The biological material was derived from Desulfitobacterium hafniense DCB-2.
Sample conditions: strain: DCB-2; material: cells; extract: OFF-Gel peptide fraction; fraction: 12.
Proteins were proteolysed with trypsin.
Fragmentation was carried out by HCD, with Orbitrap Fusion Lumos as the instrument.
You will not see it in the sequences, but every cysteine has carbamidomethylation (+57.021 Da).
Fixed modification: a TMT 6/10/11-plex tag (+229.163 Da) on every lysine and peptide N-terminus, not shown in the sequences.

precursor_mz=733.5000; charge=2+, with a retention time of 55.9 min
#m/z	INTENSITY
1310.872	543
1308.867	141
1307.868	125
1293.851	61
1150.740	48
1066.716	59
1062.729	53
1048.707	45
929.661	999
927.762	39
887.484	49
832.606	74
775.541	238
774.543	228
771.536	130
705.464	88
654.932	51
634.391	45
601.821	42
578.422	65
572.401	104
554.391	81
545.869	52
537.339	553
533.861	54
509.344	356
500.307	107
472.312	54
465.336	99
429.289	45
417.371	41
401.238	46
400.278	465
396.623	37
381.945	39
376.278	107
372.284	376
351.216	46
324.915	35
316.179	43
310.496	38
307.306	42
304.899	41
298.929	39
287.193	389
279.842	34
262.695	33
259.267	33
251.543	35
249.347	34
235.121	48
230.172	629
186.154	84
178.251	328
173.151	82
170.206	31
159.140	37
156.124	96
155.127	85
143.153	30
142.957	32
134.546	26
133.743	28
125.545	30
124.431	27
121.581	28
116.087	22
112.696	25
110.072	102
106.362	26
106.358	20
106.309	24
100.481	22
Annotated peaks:
m/z 376.28: y1+ +K
m/z 832.61: y3+ +VK
m/z 929.66: y4+ +P
m/z 465.34: y4++
m/z 1066.72: y5+ +H
m/z 533.86: y5++
m/z 287.19: b1+ +G
m/z 400.28: b2+ +L
m/z 537.34: b3+ +H
m/z 634.39: b4+ +P
m/z 545.87: b6++ +VK
m/z 372.28: a2+
m/z 509.34: a3+
m/z 235.12: int(HP)
m/z 554.39: int(PVK)
m/z 110.07: immonium H
m/z 230.17: tag ion
Proposed peptide: GLHPVKK
Estimated probability: 90%
Also possible: none found
PTMs: only the fixed ones
Monoisotopic mass: 1464.9749 Da
Mass error: +7.2 ppm
From protein: Glycolate oxidase iron-sulfur subunit (Dhaf_4517, B8FWM0)
Protein's organism: Desulfitobacterium hafniense
Neutral mass: 1464.985 Da
Order not fixed by the main ion series: V5-K6